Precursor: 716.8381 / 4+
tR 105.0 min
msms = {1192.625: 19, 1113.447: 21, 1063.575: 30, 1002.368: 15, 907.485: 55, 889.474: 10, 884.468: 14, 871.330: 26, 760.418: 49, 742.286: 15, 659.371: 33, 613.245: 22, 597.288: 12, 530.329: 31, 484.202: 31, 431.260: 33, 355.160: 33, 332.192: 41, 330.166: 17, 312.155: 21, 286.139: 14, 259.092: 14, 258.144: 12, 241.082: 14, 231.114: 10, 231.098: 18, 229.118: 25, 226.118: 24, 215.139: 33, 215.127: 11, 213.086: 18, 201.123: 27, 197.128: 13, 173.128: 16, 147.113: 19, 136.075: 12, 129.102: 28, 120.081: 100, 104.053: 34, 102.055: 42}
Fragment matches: 147.113 -> y1 | 332.192 -> y3 | 431.260 -> y4 | 530.329 -> y5 | 659.371 -> y6 | 760.418 -> y7 | 907.485 -> y8 | 1063.575 -> y10 | 1192.625 -> y11 | 597.288 -> b5 | 1113.447 -> b9 | 129.102 -> y1-H2O | 258.144 -> y2-NH3 | 889.474 -> y8-H2O | 102.055 -> a1 | 215.139 -> a2 | 173.128 -> internal TV-CO | 201.123 -> internal TV | 213.086 -> internal ET-H2O | 226.118 -> internal PQ | 229.118 -> internal VE | 231.098 -> internal ET | 231.114 -> internal MV | 241.082 -> internal EE-H2O | 259.092 -> internal EE | 286.139 -> internal VEG | 312.155 -> internal VET-H2O | 330.166 -> internal VET | 355.160 -> internal PQE | 484.202 -> internal PQEE | 613.245 -> internal PQEEE | 742.286 -> internal PQEEEE | 104.053 -> M immonium | 120.081 -> F immonium
Potential peptides:
  ELPQEEEEEMVETVEGVFTEVVGQK (confidence 0.90)
Modified residues: none | Calculated monoisotopic mass: 2863.3321 Da | Precursor error: -3.1 ppm | Share of listed intensity explained: 91% | Backbone bonds with an ion: 11 of 24

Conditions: Taxon: Mus musculus. Sample conditions: strain: Fh1-/- clone 1 cell line; material: cells; genotype: Fh1 knockout; time: 48 hours culture; extract: RIME immunoprecipitation, on-bead tryptic digest. Proteins were subjected to digestion with trypsin. Instrument: Q Exactive HF, HCD.